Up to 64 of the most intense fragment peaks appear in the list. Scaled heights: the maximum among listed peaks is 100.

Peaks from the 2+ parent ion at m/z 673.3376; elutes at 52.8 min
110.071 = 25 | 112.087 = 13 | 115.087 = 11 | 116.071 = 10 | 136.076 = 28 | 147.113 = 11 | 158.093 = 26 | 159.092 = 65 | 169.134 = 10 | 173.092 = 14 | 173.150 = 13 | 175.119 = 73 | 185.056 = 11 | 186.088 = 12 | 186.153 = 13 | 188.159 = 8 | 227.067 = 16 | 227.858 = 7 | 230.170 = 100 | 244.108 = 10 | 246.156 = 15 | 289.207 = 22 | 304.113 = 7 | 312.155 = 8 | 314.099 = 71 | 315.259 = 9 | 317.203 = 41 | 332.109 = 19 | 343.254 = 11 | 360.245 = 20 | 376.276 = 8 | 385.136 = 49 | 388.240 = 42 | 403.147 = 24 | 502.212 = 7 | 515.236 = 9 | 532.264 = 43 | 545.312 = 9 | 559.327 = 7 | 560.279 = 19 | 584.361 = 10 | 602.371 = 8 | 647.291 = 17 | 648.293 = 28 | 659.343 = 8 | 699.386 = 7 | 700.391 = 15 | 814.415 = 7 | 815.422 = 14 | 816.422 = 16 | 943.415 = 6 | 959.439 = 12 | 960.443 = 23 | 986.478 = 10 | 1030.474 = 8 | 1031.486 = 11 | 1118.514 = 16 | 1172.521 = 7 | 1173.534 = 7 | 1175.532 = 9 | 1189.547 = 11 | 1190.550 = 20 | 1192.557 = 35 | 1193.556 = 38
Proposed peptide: (tmt)-SAPVDDNGWR
Chance of being right: 99%
PTMs: a TMT 6/10/11-plex tag on the N-terminus; Molecular formula: C55[13C]4H89N16[15N]O19; Matched intensity: 39%; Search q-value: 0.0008; From protein: RE24907p (Saf-B, Q8IGV1); Residues the ladder does not order: P3-V4, N7-W9
Assigned peaks: 230.17: tag ion | 175.12: y1 | 159.09: imm(W) | 532.26: y4 | 388.24: b2 | 317.20: b1 | 158.09: y1-NH3 | 289.21: a1 | 360.25: a2 | 647.29: y5 | 112.09: imm(R-NH3) | 584.36: b4 | 312.16: PVD internal | 814.42: b6 | 699.39: b5

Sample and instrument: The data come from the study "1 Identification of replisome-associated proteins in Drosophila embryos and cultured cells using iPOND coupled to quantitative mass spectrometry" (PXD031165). Sample: Drosophila melanogaster. Sample details: extract: iPOND streptavidin pull-down of EdU-labelled nascent chromatin; multiplexed conditions: EdU pulse and thymidine chase replicates. Enzyme used for proteolysis: trypsin. The fragmentation method was HCD.